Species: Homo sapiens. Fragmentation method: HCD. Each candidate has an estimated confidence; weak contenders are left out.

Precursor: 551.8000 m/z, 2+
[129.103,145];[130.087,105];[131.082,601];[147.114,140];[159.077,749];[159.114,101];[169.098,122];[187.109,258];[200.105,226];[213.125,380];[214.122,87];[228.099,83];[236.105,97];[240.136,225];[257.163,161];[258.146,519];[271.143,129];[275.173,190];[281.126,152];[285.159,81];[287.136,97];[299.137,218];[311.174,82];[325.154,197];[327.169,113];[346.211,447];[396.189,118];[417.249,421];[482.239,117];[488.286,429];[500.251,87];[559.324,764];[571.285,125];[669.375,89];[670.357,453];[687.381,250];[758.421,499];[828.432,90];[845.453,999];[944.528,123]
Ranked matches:
1. SAVSAQAAAAQK (99%)
Modifications: none
Formula: C45H79N15O17
Calculated monoisotopic mass: 1101.5778 Da
Mass error: +6.9 ppm
Share of listed intensity explained: 83%
Bonds covered: 10 of 11
Protein match: Transcription initiation factor TFIID subunit 4 (TAF4, O00268)
Location: 806-817
Organism: Homo sapiens
Neutral mass: 1101.585 Da
Stretches of unproven order: S1-A2
Labelled peaks:
ion	m/z
y1-H2O	129.103
y1-NH3	130.087
a2	131.082
y1	147.114
b2	159.077
internal-VS-CO	159.114
internal-VS-H2O	169.098
internal-VS	187.109
internal-AQ	200.105
internal-AAA	214.122
b3-H2O	240.136
y2-H2O	257.163
b3	258.146
internal-AQA	271.143
y2	275.173
internal-AAAA	285.159
internal-SAQ	287.136
b4-H2O	327.169
y3	346.211
y4	417.249
y5	488.286
y6	559.324
y7-NH3	670.357
y7	687.381
y8	758.421
b10	828.432
y9	845.453
y10	944.528